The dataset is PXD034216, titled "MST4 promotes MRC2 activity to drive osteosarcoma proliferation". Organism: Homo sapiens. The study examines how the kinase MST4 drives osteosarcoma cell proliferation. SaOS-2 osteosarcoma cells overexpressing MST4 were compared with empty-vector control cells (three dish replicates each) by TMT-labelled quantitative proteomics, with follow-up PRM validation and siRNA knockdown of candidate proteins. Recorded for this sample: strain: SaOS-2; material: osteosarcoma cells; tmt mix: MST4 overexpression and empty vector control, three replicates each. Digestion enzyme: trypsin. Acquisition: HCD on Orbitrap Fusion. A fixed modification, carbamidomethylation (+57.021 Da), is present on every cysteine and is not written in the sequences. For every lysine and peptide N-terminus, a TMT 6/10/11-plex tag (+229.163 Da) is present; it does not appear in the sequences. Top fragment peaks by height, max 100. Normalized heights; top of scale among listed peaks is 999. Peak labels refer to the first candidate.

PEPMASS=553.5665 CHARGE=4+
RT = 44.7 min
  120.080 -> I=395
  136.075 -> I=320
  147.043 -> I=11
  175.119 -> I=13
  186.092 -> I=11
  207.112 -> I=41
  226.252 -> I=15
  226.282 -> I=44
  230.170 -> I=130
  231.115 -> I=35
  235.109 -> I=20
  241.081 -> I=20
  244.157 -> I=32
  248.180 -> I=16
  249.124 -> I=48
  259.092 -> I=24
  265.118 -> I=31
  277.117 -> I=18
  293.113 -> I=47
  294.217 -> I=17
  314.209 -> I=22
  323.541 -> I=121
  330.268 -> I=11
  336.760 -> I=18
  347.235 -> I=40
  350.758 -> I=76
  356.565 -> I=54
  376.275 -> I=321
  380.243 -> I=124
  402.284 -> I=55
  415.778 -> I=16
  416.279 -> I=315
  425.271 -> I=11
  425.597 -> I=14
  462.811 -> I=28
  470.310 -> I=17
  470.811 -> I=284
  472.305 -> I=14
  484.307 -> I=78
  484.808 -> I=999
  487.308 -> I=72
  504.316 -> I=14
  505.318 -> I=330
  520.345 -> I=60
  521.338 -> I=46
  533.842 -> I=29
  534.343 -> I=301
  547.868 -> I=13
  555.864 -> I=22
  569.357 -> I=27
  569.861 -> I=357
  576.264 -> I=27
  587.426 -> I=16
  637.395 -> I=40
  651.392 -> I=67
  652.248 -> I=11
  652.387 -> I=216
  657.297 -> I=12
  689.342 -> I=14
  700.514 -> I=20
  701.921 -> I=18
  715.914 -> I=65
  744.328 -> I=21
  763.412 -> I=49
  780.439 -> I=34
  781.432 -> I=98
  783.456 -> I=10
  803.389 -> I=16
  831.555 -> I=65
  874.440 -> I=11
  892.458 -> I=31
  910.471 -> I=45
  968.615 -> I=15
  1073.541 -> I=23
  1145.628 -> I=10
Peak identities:
  120.080 imm. F
  136.075 imm. Y
  207.112 internal-AY-CO
  230.170 intact tag
  235.109 internal-AY
  241.081 internal-EE-H2O
  244.157 y2-H2O(2+)
  249.124 internal-EF-CO
  259.092 internal-EE
  265.118 internal-YE-CO
  277.117 internal-EF
  293.113 internal-YE
  294.217 b1(2+)
  323.541 b4(3+)
  350.758 b2(2+)
  356.565 b5(3+)
  376.275 y1
  380.243 b6(3+)
  416.279 b3(2+)
  484.808 b4(2+)
  487.308 y2-H2O
  505.318 y2
  534.343 b5(2+)
  569.861 b6(2+)
  587.426 b1
  651.392 b7(2+)
  652.387 y3
  700.514 b2
  715.914 b8(2+)
  763.412 y4-H2O
  780.439 b9(2+)
  781.432 y4
  831.555 b3
  892.458 y5-H2O
  910.471 y5
  968.615 b4
  1073.541 y6
Putative IDs:
1. KLMHVAYEEFEK, 99%
Mods: only the fixed ones
Theoretical neutral mass: 2210.2378 Da
Explained intensity: 81%
Bond coverage: 11 of 11
Protein match: Cytoplasmic dynein 1 heavy chain 1 (DYNC1H1, Q14204)
Neutral mass: 2210.237 Da
Stretches of unproven order: none